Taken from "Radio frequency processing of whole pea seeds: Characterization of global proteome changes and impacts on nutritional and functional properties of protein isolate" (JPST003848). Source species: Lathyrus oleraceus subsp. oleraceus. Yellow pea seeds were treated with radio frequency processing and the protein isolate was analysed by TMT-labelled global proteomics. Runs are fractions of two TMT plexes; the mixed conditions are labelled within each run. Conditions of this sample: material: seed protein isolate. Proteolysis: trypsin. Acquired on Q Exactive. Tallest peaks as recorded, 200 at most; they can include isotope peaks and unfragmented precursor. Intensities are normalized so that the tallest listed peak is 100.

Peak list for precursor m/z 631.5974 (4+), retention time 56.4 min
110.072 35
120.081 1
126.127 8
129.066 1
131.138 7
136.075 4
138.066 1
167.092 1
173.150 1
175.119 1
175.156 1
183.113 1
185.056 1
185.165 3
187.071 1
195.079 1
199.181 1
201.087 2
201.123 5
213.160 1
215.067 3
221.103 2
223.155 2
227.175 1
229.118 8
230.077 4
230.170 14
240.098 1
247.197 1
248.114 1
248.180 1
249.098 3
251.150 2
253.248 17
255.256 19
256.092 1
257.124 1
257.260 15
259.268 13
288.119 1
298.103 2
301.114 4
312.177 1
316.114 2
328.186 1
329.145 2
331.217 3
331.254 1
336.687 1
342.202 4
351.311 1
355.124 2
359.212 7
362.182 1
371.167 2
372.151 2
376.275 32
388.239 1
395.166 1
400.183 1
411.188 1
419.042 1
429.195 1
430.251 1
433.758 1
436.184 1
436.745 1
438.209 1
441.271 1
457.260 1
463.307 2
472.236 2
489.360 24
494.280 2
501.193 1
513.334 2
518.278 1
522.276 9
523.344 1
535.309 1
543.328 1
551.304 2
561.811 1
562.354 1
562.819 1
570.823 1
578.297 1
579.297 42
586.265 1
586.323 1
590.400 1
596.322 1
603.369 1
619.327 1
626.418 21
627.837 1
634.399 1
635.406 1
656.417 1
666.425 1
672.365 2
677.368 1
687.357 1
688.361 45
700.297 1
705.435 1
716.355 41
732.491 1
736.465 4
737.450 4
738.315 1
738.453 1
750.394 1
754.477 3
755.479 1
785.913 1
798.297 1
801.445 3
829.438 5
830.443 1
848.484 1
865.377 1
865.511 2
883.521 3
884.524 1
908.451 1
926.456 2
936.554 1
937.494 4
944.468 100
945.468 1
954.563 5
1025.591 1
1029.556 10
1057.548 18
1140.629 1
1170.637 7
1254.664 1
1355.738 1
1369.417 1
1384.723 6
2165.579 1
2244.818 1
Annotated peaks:
376.275 → y1 +K[+229.1629]
489.360 → y2 +L
626.418 → y3 +H
754.477 → y4 +Q
883.521 → y5 +E
954.563 → y6 +A
1025.591 → y7 +A
1254.664 → y9 +N[+0.9840]N
627.837 → y9++
677.368 → y10++ +V
359.212 → b1 +[+229.1629]-E
522.276 → b2 +Y
579.297 → b3 +G
716.355 → b4 +H
829.438 → b5 +I
944.468 → b6 +D
1057.548 → b7 +I
1170.637 → b8 +L
1384.723 → b10 +VN[+0.9840]
736.465 → y4-H2O
737.450 → y4-NH3
865.511 → y5-H2O
936.554 → y6-H2O
561.811 → y8-NH3++
619.327 → y9-NH3++
926.456 → b6-H2O
331.217 → a1
494.280 → a2
551.304 → a3
688.361 → a4
801.445 → a5
1029.556 → a7
185.165 → int(LV-CO)
199.181 → int(IL-CO)
201.087 → int(AE)
201.123 → int(ID-CO)
213.160 → int(LV)
223.155 → int(HI-CO)
227.175 → int(IL)
229.118 → int(ID)
230.077 → int(N[+0.9840]N)
251.150 → int(HI)
257.124 → int(NAA)
301.114 → int(N[+0.9840]NA)
328.186 → int(LVN[+0.9840])
329.145 → int(VN[+0.9840]N)
342.202 → int(IDI)
372.151 → int(N[+0.9840]NAA)
395.166 → int(EQH)
400.183 → int(VN[+0.9840]NA)
441.271 → int(DILV)
110.072 → imm H
136.075 → imm Y
230.170 → intact tag
126.127 → reporter
131.138 → reporter
738.453 → y4-NH3 isotope
755.479 → y4 isotope
830.443 → b5 isotope
884.524 → y5 isotope
945.468 → b6 isotope
Best candidate: [+229.1629]-EYGHIDILVN[+0.9840]NAAEQHLK[+229.1629] (good); or [+229.1629]-EYGHIDILVNN[+0.9840]AAEQHLK[+229.1629] (speculative)
Modifications: a TMT 6/10/11-plex tag on the N-terminus, deamidation on N10 and a TMT 6/10/11-plex tag on K18
Precursor mass error: +2.8 ppm
From protein: NADPH-dependent aldehyde reductase 1 (KIW84_040221, A0A9D4X4R2)
Measured neutral mass: 2522.360 Da
Order taken from the database: none